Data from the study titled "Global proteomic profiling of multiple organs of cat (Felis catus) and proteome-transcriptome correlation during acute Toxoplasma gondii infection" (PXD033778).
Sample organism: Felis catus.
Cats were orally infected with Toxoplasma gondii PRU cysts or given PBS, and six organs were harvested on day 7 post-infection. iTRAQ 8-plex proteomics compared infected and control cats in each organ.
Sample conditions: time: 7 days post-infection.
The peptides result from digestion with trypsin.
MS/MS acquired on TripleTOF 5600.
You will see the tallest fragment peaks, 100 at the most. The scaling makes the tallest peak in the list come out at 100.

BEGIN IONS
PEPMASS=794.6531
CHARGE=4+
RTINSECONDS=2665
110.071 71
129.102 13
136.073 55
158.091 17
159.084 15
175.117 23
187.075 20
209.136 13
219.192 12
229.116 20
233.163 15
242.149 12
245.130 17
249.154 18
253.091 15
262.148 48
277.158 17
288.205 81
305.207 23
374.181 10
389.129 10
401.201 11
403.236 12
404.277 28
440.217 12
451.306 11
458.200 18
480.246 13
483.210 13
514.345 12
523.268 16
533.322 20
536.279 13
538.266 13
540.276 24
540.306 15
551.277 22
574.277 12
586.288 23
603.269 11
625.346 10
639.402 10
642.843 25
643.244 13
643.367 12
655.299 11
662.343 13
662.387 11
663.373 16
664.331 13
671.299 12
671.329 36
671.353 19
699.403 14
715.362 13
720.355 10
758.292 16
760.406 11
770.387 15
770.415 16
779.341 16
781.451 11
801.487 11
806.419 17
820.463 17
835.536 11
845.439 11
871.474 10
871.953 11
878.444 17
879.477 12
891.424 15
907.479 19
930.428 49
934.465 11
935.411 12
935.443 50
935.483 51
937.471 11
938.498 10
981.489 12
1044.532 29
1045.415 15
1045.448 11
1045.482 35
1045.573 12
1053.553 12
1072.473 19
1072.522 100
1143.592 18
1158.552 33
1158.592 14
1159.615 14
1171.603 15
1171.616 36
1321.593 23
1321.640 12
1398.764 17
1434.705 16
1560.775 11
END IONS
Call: [+304.2054]-VEESGEHVILGTGELYLDC[+57.0215]VMHDLR
Conf.: strong, 90%
PTMs: an iTRAQ 8-plex tag on the N-terminus and carbamidomethylation on C19
Formula: C130[13C]7H219N36[15N]O45S2
Error: +6.3 ppm
Share of listed intensity explained: 38%
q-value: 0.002
Protein: 116 kDa U5 small nuclear ribonucleoprotein component (EFTUD2, A0ABI7WSW4)
Residues: 630-654
Taxon: Felis catus
Neutral mass: 3174.583 Da
Labelled peaks:
110.071	imm H
136.073	imm Y
158.091	y(1)-NH3
175.117	y(1)
288.205	y(2)
401.201	int. TGEL
403.236	y(3)
404.277	b(1)
523.268	y(4)-NH3
533.322	b(2)
586.288	b(8)^2+
642.843	b(9)^2+
671.329	y(5)
770.387	y(6)
806.419	b(5)
930.428	y(7)
1044.532	a(7)
1045.448	y(8)
1072.522	b(7)
1143.592	a(8)
1158.552	y(9)
1171.603	b(8)
1321.593	y(10)
1434.705	y(11)